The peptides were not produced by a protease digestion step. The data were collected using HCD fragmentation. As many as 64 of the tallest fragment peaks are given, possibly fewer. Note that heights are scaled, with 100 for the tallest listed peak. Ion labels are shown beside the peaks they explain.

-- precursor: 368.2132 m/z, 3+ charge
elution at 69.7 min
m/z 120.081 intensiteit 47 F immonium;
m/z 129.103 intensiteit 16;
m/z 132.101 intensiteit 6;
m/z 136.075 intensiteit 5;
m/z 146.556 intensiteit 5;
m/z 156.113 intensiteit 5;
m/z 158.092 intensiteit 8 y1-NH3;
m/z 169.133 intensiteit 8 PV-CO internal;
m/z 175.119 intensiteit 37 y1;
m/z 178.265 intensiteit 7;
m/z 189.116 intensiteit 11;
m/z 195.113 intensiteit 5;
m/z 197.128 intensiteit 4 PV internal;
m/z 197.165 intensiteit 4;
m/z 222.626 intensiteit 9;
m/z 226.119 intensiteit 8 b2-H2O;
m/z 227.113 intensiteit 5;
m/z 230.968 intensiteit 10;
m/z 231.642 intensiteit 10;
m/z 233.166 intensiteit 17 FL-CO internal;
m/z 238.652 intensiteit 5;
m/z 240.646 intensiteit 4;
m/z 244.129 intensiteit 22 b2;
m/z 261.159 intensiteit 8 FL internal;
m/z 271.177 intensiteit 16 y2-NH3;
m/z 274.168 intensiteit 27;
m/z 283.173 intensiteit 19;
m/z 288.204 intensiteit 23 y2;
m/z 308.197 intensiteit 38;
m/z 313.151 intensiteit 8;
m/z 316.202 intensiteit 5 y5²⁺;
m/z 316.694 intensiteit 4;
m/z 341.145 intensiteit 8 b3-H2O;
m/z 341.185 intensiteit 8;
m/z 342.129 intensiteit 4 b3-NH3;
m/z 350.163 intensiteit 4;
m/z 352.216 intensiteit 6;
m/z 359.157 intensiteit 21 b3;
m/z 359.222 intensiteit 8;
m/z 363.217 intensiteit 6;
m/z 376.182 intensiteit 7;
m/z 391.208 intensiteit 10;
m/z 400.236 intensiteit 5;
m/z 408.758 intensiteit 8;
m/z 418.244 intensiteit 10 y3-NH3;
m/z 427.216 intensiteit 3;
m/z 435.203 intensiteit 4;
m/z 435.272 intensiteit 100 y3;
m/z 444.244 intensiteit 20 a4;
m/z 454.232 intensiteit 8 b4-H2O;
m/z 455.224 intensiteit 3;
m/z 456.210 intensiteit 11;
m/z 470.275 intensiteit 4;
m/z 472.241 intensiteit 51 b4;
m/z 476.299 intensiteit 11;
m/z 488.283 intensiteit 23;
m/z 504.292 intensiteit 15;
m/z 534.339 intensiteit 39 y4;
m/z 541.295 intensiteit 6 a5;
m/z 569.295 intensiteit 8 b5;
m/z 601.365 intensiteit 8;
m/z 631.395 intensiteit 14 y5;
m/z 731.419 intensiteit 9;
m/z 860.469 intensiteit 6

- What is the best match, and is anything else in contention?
  - KDDIPVFLR (99%)

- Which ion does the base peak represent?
  The annotation at m/z 435.272 is y3, which stands for the last 3 residues (FLR), charge 1+.

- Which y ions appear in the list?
  y1, y2, y3, y4 and y5.

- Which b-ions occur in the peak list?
  b2, b3, b4 and b5.